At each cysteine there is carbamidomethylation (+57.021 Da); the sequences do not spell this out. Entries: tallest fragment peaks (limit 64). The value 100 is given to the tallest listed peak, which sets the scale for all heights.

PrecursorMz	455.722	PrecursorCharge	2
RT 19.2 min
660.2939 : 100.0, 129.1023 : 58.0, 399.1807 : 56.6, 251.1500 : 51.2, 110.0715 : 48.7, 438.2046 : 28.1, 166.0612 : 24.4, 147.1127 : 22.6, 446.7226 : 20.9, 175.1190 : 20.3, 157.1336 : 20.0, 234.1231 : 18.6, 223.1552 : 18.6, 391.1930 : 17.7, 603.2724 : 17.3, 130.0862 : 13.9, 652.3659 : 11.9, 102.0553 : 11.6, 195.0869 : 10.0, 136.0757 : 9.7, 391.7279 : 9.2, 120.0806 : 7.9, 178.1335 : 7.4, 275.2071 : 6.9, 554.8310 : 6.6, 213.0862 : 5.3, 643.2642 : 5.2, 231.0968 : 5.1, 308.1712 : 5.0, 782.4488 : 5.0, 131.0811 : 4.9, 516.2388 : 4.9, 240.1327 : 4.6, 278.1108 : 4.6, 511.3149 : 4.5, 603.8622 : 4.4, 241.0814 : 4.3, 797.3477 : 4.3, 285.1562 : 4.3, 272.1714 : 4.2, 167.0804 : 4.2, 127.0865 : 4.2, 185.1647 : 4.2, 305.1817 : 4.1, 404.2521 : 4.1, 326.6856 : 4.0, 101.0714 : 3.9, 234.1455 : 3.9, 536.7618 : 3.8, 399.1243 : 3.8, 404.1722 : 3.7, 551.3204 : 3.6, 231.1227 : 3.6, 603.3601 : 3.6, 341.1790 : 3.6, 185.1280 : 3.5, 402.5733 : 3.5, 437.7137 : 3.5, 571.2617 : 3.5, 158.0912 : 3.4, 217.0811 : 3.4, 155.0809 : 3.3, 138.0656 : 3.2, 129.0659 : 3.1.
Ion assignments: {"y_1 +R": 175.1190, "y_3 +SE": 391.1930, "y_5 +PD": 603.2724, "y_6 +G": 660.2939, "y_7 +H": 797.3477, "y_7 2+": 399.1807, "b_2 +LH": 251.1500, "b_3 +G": 308.1712, "y_1-NH3": 158.0912, "y_6-NH3": 643.2642, "a_2": 223.1552, "internal GP-CO": 127.0865, "internal GP": 155.0809, "internal HG": 195.0869, "internal PD": 213.0862, "internal SE": 217.0811, "immonium E": 102.0553, "immonium H": 110.0715}
Possible peptides:
1. LHGPDSER (99%)
Modified residues: none
Formula: C37H59N13O14
Calculated monoisotopic mass: 909.4304 Da
Bond coverage: 5 of 7
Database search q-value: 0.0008
Taxon: Mus musculus

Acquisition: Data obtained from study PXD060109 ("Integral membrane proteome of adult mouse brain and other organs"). In terms of species, the sample is from Mus musculus. Experimental condition: genotype: wild type; material: skeletal muscle; extract: integral membrane fraction (carbonate-extracted); time: adult. Cleaved with trypsin.